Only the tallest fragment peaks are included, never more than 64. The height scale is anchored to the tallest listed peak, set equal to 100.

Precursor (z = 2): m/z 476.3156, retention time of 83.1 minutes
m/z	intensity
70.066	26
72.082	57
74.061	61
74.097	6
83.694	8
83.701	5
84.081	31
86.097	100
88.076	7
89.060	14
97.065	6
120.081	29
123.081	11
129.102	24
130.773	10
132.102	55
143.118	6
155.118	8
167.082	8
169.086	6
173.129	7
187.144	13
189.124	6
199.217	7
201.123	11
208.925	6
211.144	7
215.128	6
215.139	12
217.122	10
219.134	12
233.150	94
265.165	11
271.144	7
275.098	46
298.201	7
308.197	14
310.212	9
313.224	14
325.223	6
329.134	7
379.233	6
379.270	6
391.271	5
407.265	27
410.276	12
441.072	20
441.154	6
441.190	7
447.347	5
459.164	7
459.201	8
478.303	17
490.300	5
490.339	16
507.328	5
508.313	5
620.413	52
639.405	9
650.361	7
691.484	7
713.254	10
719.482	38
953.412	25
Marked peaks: 132.102 y1, 233.150 y2, 639.405 y6, 313.224 b3, 410.276 b4, 507.328 b5, 620.413 b6, 719.482 b7, 215.139 y2-H2O, 490.300 b5-NH3, 691.484 a7, 173.129 internal-VT-CO, 201.123 internal-VT, 211.144 internal-PL, 308.197 internal-PPL, 310.212 internal-PLV, 379.233 internal-LAPP, 407.265 internal-PPLV, 508.313 internal-PPLVT, 70.066 immonium P, 72.082 immonium V, 74.061 immonium T, 84.081 immonium K-NH3, 86.097 immonium L/I
Hits:
1. KLAPPLVTL, confident, 99%
Modifications: none
Molecular formula: C46H82N10O11
Calculated monoisotopic mass: 950.6165 Da
Matched intensity: 61%
Cleavages seen: 6 of 8
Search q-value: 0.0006
Observed mass: 950.617 Da

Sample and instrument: Sample organism: Homo sapiens. Conditions of this sample: material: leukemic blasts; clinical group: acute myeloid leukemia; extract: MHC class I peptides. Data were acquired on peptides that had not been treated with a protease. Tandem mass spectra were obtained on Q Exactive HF.